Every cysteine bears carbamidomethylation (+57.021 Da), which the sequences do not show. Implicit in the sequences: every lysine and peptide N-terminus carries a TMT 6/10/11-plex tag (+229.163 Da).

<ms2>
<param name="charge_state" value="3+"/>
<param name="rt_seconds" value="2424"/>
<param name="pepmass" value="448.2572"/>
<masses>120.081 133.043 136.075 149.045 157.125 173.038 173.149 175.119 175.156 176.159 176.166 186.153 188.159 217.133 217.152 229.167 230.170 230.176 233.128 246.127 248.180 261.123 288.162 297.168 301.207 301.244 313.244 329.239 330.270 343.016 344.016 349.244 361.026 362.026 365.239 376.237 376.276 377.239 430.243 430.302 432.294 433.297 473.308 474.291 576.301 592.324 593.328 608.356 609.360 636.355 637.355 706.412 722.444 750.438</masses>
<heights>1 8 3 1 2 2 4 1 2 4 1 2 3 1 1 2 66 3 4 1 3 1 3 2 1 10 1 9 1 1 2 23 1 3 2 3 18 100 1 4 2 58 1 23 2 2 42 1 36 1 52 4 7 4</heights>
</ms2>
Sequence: FPYLCGK, 0.99
Calculated monoisotopic mass: 1341.7521 Da; Mass error: -1.7 ppm; Intensity explained: 85%; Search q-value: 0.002; Protein match: Sodium- and chloride-dependent GABA transporter 1 (Slc6a1, P23978); Protein positions: 70-76; Precursor neutral mass: 1341.750 Da; Stretches of unproven order: none
Labelled peaks: 120.081: immonium F, 133.043: immonium C(cam), 136.075: immonium Y, 217.152: y2(2+), 230.170: whole tag, 233.128: internal-PY-CO, 261.123: internal-PY, 297.168: y3(2+), 349.244: a1, 376.276: y1, 377.239: b1, 433.297: y2, 474.291: b2, 576.301: y3-NH3, 593.328: y3, 609.360: a3, 637.355: b3, 706.412: y4, 722.444: a4, 750.438: b4

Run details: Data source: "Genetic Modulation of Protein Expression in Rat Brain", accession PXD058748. Source species: Rattus norvegicus. Sample details: material: whole brain. The protein sample was treated with trypsin for digestion. The instrument in this experiment was Orbitrap Fusion; ions were fragmented by HCD.